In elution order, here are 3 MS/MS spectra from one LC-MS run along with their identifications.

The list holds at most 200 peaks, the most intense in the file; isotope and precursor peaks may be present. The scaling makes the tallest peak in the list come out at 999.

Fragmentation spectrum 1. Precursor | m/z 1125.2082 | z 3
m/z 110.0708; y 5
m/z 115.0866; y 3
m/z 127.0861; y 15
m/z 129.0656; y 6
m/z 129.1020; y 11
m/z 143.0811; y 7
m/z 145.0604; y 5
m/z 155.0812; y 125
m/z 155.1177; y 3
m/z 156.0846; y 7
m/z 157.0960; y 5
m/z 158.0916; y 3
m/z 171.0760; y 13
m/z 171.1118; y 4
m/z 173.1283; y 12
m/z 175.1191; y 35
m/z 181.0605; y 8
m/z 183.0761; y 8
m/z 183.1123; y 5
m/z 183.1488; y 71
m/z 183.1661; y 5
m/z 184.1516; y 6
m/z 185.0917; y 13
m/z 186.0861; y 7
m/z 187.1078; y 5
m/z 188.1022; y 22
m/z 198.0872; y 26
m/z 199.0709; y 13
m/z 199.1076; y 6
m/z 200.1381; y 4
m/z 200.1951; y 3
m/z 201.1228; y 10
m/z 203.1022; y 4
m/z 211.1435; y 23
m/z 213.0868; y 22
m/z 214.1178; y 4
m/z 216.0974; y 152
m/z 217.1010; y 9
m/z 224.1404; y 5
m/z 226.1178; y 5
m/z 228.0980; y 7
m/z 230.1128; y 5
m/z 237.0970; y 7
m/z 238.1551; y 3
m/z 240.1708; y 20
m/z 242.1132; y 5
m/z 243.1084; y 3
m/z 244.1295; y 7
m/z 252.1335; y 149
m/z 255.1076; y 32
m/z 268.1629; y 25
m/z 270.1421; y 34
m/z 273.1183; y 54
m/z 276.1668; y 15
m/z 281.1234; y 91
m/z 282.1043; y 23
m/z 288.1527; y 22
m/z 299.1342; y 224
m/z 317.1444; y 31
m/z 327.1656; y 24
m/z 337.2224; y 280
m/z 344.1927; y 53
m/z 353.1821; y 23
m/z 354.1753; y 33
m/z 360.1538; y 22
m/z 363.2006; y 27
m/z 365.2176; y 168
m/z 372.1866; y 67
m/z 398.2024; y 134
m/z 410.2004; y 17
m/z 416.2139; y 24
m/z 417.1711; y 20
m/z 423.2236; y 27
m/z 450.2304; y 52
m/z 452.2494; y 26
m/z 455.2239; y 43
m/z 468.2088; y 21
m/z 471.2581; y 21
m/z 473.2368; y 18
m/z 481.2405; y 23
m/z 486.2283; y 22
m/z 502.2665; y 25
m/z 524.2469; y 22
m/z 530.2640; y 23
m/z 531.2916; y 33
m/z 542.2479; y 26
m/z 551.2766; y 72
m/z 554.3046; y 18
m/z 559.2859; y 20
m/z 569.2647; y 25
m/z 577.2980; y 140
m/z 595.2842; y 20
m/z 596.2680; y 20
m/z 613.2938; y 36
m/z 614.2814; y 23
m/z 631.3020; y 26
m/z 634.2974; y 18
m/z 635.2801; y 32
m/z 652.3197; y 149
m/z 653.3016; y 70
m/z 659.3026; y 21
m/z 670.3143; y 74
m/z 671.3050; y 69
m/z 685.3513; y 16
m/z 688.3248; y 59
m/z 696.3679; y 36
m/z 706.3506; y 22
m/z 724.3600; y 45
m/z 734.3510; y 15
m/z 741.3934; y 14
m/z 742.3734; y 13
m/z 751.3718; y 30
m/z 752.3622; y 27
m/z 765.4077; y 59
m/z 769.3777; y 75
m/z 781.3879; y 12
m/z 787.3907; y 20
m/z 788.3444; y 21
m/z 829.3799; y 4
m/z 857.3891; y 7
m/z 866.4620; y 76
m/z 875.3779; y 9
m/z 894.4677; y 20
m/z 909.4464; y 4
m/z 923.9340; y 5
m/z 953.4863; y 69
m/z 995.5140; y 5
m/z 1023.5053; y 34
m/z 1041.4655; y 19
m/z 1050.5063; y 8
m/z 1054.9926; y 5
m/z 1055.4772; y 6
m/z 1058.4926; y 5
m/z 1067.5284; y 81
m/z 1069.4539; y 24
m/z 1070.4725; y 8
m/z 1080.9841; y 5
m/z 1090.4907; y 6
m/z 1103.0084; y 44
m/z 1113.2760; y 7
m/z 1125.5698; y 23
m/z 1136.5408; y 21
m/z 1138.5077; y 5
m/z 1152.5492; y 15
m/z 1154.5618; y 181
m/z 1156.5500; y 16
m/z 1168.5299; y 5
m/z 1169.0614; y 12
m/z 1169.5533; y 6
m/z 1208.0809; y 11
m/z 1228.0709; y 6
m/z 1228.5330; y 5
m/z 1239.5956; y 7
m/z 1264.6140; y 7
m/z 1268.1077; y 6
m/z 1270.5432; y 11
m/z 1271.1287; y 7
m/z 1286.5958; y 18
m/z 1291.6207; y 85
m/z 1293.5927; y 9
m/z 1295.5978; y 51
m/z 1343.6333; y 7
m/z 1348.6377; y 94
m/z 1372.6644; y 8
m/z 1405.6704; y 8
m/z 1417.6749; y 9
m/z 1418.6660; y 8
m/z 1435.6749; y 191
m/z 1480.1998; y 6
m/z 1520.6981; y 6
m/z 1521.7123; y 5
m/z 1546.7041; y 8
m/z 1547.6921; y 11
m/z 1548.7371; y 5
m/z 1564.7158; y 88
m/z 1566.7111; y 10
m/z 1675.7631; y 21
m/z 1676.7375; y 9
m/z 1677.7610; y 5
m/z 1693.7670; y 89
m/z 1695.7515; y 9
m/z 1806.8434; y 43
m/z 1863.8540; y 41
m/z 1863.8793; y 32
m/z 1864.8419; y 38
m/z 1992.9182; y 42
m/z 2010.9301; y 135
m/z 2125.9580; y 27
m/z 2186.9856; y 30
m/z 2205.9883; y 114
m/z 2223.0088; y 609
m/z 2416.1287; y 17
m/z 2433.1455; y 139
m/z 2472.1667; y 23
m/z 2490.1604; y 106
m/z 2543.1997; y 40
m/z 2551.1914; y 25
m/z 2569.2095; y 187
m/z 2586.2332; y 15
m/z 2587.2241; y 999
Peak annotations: {"110.0708": "Imm-H", "127.0861": "int PG-CO", "129.0656": "int GA", "129.1020": "int GV-CO", "145.0604": "int SG", "155.0812": "int PG", "156.0846": "int PG M+1", "157.0960": "int GV", "158.0916": "y1-NH3", "171.1118": "int GL", "173.1283": "int TV-CO", "175.1191": "y1", "183.1123": "int TV-H2O", "183.1488": "int PL-CO", "184.1516": "int PL-CO M+1", "185.0917": "int PD-CO", "186.0861": "int GAG", "187.1078": "int VS", "188.1022": "a2", "198.0872": "b2-H2O", "199.0709": "b2-NH3", "201.1228": "int TV", "203.1022": "int TT", "211.1435": "int PL", "213.0868": "int PD", "216.0974": "b2", "217.1010": "b2 M+1", "226.1178": "int VSG-H2O", "244.1295": "int VSG", "252.1335": "int PGP", "268.1629": "int GPL", "270.1421": "int TVS-H2O", "273.1183": "int SGAG", "276.1668": "y2", "288.1527": "int TVS", "299.1342": "b3-H2O", "317.1444": "b3", "360.1538": "int PDF", "363.2006": "y3", "365.2176": "int PGPL", "398.2024": "b4-H2O", "416.2139": "b4", "423.2236": "int PLPD", "450.2304": "y4", "473.2368": "int LPDF", "551.2766": "y5", "577.2980": "int PGPLPD", "613.2938": "b7-H2O", "614.2814": "b7-NH3", "631.3020": "b7", "652.3197": "y6", "659.3026": "int PDFGLE", "670.3143": "b8-H2O", "688.3248": "b8", "765.4077": "y7", "769.3777": "b9-H2O", "787.3907": "b9", "866.4620": "y8", "953.4863": "y9", "1050.5063": "y10-NH3", "1067.5284": "y10", "1103.0084": "y21-H2O^2+", "1136.5408": "y11-H2O", "1154.5618": "y11", "1208.0809": "y23-H2O^2+", "1291.6207": "y12", "1348.6377": "y13", "1417.6749": "y14-H2O", "1418.6660": "y14-H2O M+1", "1435.6749": "y14", "1546.7041": "y15-H2O", "1547.6921": "y15-NH3", "1564.7158": "y15", "1676.7375": "y16-NH3", "1693.7670": "y16", "1806.8434": "y17", "1863.8793": "y18", "1992.9182": "y19-H2O", "2010.9301": "y19", "2125.9580": "y20", "2205.9883": "y21-NH3", "2223.0088": "y21", "2416.1287": "y23-NH3", "2433.1455": "y23", "2472.1667": "y24-H2O", "2490.1604": "y24", "2569.2095": "y25-H2O", "2587.2241": "y25"}
Candidate: NTTVSGAGVPGPLPDFGLEESGHSNSTITTSSTR
Confidence: 99%
Molecular formula: C141H225N41O55 | Theoretical neutral mass: 3372.6070 Da

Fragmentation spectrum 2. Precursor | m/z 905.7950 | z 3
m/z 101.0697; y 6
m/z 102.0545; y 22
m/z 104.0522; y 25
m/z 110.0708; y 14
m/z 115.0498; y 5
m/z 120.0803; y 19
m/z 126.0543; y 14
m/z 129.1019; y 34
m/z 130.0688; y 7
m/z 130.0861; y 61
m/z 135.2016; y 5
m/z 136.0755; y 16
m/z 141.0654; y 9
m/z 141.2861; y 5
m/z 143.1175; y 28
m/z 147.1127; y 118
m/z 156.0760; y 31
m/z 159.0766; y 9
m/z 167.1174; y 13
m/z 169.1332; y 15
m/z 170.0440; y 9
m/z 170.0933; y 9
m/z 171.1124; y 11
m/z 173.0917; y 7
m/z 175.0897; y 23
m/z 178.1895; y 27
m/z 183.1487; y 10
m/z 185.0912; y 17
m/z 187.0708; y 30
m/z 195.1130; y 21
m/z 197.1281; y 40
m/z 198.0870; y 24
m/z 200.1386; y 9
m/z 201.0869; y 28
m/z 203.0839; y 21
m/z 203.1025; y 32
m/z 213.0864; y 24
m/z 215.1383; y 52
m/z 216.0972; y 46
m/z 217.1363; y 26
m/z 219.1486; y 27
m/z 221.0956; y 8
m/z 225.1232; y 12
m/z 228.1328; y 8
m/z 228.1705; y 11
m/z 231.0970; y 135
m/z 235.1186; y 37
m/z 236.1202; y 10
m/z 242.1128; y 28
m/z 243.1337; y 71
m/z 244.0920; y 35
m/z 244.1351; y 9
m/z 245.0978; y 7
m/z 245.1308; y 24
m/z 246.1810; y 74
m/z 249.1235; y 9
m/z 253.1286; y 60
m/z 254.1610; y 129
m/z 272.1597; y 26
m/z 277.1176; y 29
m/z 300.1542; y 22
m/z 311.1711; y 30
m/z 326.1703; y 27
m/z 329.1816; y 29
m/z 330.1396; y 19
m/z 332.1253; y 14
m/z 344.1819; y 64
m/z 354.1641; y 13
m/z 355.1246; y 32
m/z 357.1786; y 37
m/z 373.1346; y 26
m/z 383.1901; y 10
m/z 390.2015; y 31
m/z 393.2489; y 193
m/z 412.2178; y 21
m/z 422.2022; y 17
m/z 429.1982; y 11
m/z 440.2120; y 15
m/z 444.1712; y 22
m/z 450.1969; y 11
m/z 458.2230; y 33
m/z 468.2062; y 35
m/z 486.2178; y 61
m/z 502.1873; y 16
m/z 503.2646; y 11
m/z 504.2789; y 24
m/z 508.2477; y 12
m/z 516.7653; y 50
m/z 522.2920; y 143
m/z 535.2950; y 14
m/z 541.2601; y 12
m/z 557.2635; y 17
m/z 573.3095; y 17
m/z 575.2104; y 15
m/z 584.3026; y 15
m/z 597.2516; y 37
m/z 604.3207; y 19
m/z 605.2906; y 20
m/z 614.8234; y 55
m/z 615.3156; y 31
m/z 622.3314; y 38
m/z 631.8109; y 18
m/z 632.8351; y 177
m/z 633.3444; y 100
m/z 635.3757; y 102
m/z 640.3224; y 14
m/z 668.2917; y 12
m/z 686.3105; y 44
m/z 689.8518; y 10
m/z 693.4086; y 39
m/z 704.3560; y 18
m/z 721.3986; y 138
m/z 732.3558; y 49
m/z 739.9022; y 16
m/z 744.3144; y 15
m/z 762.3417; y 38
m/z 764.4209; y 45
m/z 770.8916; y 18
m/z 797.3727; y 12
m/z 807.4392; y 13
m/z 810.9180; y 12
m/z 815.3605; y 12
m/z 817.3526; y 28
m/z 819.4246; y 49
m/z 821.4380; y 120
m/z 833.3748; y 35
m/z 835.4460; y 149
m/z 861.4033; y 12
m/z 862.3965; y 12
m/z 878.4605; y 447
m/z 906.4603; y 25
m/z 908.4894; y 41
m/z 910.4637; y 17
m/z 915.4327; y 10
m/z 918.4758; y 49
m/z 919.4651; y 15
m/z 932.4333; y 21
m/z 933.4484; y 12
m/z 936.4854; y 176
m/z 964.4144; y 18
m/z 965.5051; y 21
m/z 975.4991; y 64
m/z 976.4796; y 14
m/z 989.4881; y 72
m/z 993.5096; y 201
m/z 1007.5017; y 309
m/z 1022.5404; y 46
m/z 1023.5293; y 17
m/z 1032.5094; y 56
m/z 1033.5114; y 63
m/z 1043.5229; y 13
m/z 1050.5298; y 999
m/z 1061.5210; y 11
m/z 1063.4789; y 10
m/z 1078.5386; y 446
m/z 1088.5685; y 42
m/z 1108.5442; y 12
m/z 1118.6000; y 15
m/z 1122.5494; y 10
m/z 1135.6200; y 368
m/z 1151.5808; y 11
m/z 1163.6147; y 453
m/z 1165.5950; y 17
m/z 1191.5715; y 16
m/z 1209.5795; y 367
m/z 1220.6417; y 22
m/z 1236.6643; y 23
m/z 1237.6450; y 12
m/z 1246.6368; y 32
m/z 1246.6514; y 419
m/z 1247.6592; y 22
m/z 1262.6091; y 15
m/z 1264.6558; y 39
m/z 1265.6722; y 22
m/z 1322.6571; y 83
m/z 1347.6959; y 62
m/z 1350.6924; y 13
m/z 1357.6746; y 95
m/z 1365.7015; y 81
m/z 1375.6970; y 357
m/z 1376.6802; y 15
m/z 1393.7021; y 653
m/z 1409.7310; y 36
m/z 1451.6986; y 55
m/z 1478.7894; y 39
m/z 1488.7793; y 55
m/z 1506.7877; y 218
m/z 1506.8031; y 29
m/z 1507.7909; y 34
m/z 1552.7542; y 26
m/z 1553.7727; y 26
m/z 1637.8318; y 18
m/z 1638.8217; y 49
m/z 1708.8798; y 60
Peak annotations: {"102.0545": "Imm-E", "104.0522": "Imm-M", "115.0498": "int GG", "120.0803": "Imm-F", "129.1019": "y1-H2O", "130.0861": "y1-NH3", "141.0654": "int TG-H2O", "143.1175": "int GI-CO", "147.1127": "y1", "159.0766": "int TG", "167.1174": "int PP-CO", "171.1124": "int GI", "173.0917": "int AE-CO", "175.0897": "int MA-CO", "185.0912": "int PS", "187.0708": "int EG", "195.1130": "int PP", "197.1281": "y3^2+", "198.0870": "int NT-H2O", "201.0869": "int AE", "203.0839": "int MA", "203.1025": "int TE-CO", "213.0864": "int TE-H2O", "215.1383": "int IT", "216.0972": "int NT", "217.1363": "int IM-CO", "225.1232": "int EI-H2O", "228.1328": "int GGI", "228.1705": "y2-H2O", "231.0970": "int TE", "243.1337": "int EI", "244.0920": "int EGG", "244.1351": "int EI M+1", "245.0978": "int EGG M+1", "245.1308": "int IM", "246.1810": "y2", "249.1235": "int EF-CO", "254.1610": "b2", "272.1597": "int GIT", "277.1176": "int EF", "300.1542": "int GEL", "326.1703": "int ITE-H2O", "329.1816": "int TGGI", "330.1396": "int NTGG", "332.1253": "int MAE", "344.1819": "int ITE", "357.1786": "int GGEL", "373.1346": "int EGGE", "390.2015": "int LEF", "393.2489": "y3", "429.1982": "int GELE", "504.2789": "y4-H2O", "516.7653": "b11-H2O^2+", "522.2920": "y4", "535.2950": "b5", "573.3095": "b12-H2O^2+", "604.3207": "b6-H2O", "605.2906": "y11^2+", "622.3314": "b6", "632.8351": "b13^2+", "635.3757": "y5", "721.3986": "b7", "764.4209": "y6", "819.4246": "b16^2+", "821.4380": "y7", "835.4460": "b8", "878.4605": "y8", "908.4894": "a9", "918.4758": "b9-H2O", "919.4651": "b18^2+", "936.4854": "b9", "975.4991": "b10-H2O", "976.4796": "b20^2+", "989.4881": "y9-H2O", "993.5096": "b10", "1007.5017": "y9", "1022.5404": "a11", "1033.5114": "b11-NH3", "1050.5298": "b11", "1061.5210": "y10-NH3", "1078.5386": "y10", "1135.6200": "a12", "1163.6147": "b12", "1191.5715": "y11-H2O", "1209.5795": "y11", "1236.6643": "a13", "1246.6514": "b13-H2O", "1247.6592": "b13-H2O M+1", "1264.6558": "b13", "1322.6571": "y12", "1365.7015": "a14", "1375.6970": "b14-H2O", "1376.6802": "b14-NH3", "1393.7021": "b14", "1451.6986": "y13", "1478.7894": "a15", "1488.7793": "b15-H2O", "1506.7877": "b15", "1507.7909": "b15 M+1", "1552.7542": "y14", "1637.8318": "b16", "1708.8798": "b17"}
Candidate: RPPPSSVNTGGITEIMAEGGELEFVK
Confidence: 99%
Molecular formula: C118H191N31O40S | Theoretical neutral mass: 2714.3585 Da

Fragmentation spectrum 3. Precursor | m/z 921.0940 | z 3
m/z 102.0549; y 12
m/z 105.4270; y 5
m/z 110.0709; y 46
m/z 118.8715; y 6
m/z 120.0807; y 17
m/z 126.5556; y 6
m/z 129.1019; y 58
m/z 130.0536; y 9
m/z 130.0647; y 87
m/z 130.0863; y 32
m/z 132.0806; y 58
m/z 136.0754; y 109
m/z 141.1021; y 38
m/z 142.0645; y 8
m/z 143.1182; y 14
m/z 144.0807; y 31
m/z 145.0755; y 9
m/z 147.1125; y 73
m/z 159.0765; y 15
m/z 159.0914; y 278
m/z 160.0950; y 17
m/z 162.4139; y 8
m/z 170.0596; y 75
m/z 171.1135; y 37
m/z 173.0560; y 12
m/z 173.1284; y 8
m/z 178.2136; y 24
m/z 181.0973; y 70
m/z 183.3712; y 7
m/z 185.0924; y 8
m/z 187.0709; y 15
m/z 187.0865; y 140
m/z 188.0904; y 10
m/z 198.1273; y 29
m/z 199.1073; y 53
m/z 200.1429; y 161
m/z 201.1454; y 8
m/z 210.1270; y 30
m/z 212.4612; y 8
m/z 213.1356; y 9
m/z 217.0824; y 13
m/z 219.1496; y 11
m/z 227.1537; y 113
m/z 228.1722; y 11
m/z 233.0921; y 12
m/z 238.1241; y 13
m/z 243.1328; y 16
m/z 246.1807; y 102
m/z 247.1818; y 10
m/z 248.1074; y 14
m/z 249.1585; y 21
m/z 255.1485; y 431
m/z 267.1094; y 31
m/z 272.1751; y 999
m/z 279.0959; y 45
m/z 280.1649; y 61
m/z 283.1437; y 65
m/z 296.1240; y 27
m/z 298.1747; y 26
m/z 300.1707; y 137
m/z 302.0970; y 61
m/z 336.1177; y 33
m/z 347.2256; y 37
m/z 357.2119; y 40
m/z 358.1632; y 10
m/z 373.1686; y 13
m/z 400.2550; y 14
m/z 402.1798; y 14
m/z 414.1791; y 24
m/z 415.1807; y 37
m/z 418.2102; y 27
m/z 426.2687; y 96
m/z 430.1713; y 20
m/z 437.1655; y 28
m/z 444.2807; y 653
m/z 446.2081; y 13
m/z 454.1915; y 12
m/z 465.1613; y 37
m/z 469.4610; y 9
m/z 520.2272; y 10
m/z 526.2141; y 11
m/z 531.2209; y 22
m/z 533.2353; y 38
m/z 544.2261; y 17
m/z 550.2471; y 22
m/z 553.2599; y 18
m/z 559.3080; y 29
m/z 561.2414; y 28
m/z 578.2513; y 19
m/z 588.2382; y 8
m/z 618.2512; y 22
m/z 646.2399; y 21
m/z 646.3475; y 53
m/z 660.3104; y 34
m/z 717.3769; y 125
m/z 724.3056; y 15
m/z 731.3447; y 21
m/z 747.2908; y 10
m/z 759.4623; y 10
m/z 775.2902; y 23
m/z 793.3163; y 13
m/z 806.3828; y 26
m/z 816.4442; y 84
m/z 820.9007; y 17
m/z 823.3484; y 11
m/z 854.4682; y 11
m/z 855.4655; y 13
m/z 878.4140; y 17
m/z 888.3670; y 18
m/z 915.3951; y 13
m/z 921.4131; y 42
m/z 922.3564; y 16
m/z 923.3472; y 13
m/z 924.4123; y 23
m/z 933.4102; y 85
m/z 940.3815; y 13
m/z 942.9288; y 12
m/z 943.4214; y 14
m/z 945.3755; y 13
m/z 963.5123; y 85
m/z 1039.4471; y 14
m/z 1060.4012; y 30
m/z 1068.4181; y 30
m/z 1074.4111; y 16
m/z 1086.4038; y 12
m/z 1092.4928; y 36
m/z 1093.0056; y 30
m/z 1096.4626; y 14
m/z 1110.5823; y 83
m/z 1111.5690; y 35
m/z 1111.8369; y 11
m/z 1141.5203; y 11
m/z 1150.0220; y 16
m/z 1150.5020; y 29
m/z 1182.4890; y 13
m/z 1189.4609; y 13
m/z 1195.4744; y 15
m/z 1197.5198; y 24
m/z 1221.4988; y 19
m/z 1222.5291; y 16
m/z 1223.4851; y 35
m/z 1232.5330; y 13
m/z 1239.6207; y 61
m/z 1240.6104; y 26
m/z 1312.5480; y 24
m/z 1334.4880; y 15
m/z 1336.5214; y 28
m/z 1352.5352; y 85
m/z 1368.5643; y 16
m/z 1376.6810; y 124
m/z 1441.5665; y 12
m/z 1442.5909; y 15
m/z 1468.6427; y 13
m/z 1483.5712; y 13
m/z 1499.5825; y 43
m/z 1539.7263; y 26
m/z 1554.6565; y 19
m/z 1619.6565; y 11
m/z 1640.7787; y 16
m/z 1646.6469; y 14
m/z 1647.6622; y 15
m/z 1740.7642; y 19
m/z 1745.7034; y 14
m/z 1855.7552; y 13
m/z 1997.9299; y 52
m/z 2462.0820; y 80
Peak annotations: {"102.0549": "Imm-E", "110.0709": "Imm-H", "120.0807": "Imm-F", "129.1019": "y1-H2O", "130.0863": "y1-NH3", "136.0754": "Imm-Y", "143.1182": "int VA-CO", "147.1125": "y1", "159.0765": "int AS", "159.0914": "Imm-W", "160.0950": "Imm-W M+1", "171.1135": "int VA", "173.0560": "int DG", "181.0973": "int PT-H2O", "187.0709": "int GE", "199.1073": "int PT", "217.0824": "int DT", "228.1722": "y2-H2O", "243.1328": "int EL", "246.1807": "y2", "247.1818": "y2 M+1", "267.1094": "int HE", "272.1751": "a2", "279.0959": "int YD", "280.1649": "int PTV-H2O", "298.1747": "int PTV", "300.1707": "b2", "302.0970": "int DGE", "336.1177": "int YDG", "347.2256": "y3", "358.1632": "int LED", "373.1686": "int VASD", "414.1791": "int HEF", "415.1807": "int DGEL", "426.2687": "y4-H2O", "430.1713": "int YHE", "444.2807": "y4", "465.1613": "int YDGE", "531.2209": "int TYHE", "559.3080": "y5", "561.2414": "int HEFF", "717.3769": "y7", "816.4442": "y8", "820.9007": "y14^2+", "878.4140": "y15^2+", "942.9288": "y16^2+", "963.5123": "y9", "1110.5823": "y10", "1150.0220": "y20^2+", "1150.5020": "b19-H2O^2+", "1222.5291": "b10", "1239.6207": "y11", "1376.6810": "y12", "1640.7787": "y14", "1997.9299": "y17", "2462.0820": "y21"}
Candidate: WIYDGELEDTYHEFFVASDPTVK
Confidence: 99%
Molecular formula: C129H177N27O41 | Theoretical neutral mass: 2760.2595 Da

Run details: The study provides deep-scale proteomes of cell lines used in SARS-CoV-2 research (Calu-3, Caco-2, ACE2-transfected A549 and Vero E6) and follows proteome changes in Vero E6 cells on viral infection. It also builds spectral libraries for DIA and PRM assays of SARS-CoV-2 proteins. The proteins underwent trypsin digestion. Tandem mass spectra were obtained on Orbitrap Fusion Lumos.